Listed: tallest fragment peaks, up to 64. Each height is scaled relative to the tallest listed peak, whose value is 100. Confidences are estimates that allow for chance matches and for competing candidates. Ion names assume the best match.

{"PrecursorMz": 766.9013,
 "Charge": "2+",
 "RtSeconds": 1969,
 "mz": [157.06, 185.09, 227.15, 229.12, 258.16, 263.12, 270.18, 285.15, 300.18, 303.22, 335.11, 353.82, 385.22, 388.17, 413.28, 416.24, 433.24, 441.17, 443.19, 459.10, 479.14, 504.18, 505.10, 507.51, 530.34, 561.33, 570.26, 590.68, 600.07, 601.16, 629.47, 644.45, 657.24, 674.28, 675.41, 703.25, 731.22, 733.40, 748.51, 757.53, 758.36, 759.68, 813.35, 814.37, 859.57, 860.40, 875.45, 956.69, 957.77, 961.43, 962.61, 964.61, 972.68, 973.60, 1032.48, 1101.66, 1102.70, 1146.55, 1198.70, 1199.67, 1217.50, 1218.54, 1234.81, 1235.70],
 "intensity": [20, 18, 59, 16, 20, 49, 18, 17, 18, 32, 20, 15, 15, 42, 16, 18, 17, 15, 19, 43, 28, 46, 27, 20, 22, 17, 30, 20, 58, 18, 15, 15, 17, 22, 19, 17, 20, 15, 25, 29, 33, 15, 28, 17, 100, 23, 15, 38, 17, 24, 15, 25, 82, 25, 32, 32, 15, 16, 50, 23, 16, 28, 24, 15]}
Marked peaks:
285.15 → y(3)-18
303.22 → y(3)
335.11 → b(3)
416.24 → y(4)
530.34 → y(5)
561.33 → b(5)
600.07 → y(11)^2
629.47 → y(6)
657.24 → b(6)-17 or y(12)^2
674.28 → b(6)
859.57 → y(8)
860.40 → y(8) iso1
972.68 → y(9)
973.60 → y(9) iso1
1101.66 → y(10)
1102.70 → y(10) iso1
1198.70 → y(11)
1199.67 → y(11) iso1
Sequence: YGNPEITEVNIGVK (very strong)
Modified residues: none
Calculated mass: 1531.7882 Da
Error: -0.1 ppm
Backbone bonds with an ion: 8 of 13
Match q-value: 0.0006
Precursor neutral mass: 1531.788 Da
Stretches of unproven order: Y1-N3, T7-E8, G12-K14

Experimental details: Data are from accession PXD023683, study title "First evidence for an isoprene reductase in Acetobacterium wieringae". Conditions of this sample: organism: enrichment culture (Acetobacterium wieringae and Comamonas sp.); material: cells; medium: H2/bicarbonate minimal medium; treatment: no isoprene; time: 10 days. Enzyme used for proteolysis: trypsin. MS2 spectra: HCD, acquired on Orbitrap Fusion Lumos. Low-resolution MS/MS; allow 0.5 m/z on fragment masses.